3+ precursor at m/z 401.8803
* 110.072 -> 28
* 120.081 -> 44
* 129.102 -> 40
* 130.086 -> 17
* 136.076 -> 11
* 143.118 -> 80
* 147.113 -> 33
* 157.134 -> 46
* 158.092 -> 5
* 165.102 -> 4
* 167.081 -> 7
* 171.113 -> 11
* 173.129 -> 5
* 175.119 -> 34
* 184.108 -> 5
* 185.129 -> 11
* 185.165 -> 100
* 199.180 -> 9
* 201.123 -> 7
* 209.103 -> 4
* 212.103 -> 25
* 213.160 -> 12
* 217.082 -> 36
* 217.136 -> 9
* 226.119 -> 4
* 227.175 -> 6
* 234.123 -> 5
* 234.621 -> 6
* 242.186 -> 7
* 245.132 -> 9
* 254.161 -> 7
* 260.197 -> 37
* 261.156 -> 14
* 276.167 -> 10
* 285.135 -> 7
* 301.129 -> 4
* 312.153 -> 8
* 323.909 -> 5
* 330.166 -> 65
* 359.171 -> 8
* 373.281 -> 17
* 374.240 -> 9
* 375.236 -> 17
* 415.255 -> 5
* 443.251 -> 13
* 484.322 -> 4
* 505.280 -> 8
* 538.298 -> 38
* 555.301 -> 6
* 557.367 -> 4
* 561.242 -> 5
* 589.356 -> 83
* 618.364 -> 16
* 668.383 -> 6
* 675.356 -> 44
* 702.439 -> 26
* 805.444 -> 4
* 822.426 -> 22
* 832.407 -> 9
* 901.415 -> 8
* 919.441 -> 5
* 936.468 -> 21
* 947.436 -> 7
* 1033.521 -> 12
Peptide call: GLPNFHYVTR, high, 99%
Molecular formula: C56H82N16O14
Monoisotopic mass: 1202.6196 Da
Bond coverage: 8 of 9
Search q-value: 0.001
Order not shown by the fragments: G1-L2
Interpreted peaks:
* 110.072 -> 28 = immonium H
* 120.081 -> 44 = immonium F
* 129.102 -> 40 = ?
* 130.086 -> 17 = ?
* 136.076 -> 11 = immonium Y
* 143.118 -> 80 = a2
* 147.113 -> 33 = ?
* 157.134 -> 46 = ?
* 158.092 -> 5 = y1-NH3
* 165.102 -> 4 = ?
* 167.081 -> 7 = ?
* 171.113 -> 11 = b2
* 173.129 -> 5 = ?
* 175.119 -> 34 = y1
* 184.108 -> 5 = ?
* 185.129 -> 11 = ?
* 185.165 -> 100 = ?
* 199.180 -> 9 = ?
* 201.123 -> 7 = ?
* 209.103 -> 4 = ?
* 212.103 -> 25 = ?
* 213.160 -> 12 = ?
* 217.082 -> 36 = ?
* 217.136 -> 9 = ?
* 226.119 -> 4 = ?
* 227.175 -> 6 = ?
* 234.123 -> 5 = ?
* 234.621 -> 6 = ?
* 242.186 -> 7 = ?
* 245.132 -> 9 = ?
* 254.161 -> 7 = ?
* 260.197 -> 37 = ?
* 261.156 -> 14 = ?
* 276.167 -> 10 = y2
* 285.135 -> 7 = ?
* 301.129 -> 4 = ?
* 312.153 -> 8 = ?
* 323.909 -> 5 = ?
* 330.166 -> 65 = ?
* 359.171 -> 8 = int PNF
* 373.281 -> 17 = ?
* 374.240 -> 9 = ?
* 375.236 -> 17 = y3
* 415.255 -> 5 = ?
* 443.251 -> 13 = ?
* 484.322 -> 4 = ?
* 505.280 -> 8 = ?
* 538.298 -> 38 = y4
* 555.301 -> 6 = ?
* 557.367 -> 4 = ?
* 561.242 -> 5 = ?
* 589.356 -> 83 = ?
* 618.364 -> 16 = ?
* 668.383 -> 6 = ?
* 675.356 -> 44 = y5
* 702.439 -> 26 = ?
* 805.444 -> 4 = ?
* 822.426 -> 22 = y6
* 832.407 -> 9 = ?
* 901.415 -> 8 = ?
* 919.441 -> 5 = y7-NH3
* 936.468 -> 21 = y7
* 947.436 -> 7 = ?
* 1033.521 -> 12 = y8

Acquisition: Species listed for the study: Spodoptera frugiperda and Trichoplusia ni. Experimental condition: strain: Sf21; material: cells; extract: tryptic peptides, high pH reversed-phase prefractionated; method: MaxQuant Andromeda peak list, HCD FTMS. Protease for the digest: trypsin. Fragment m/z values are singly charged equivalents where a charge could be assigned, and as recorded otherwise.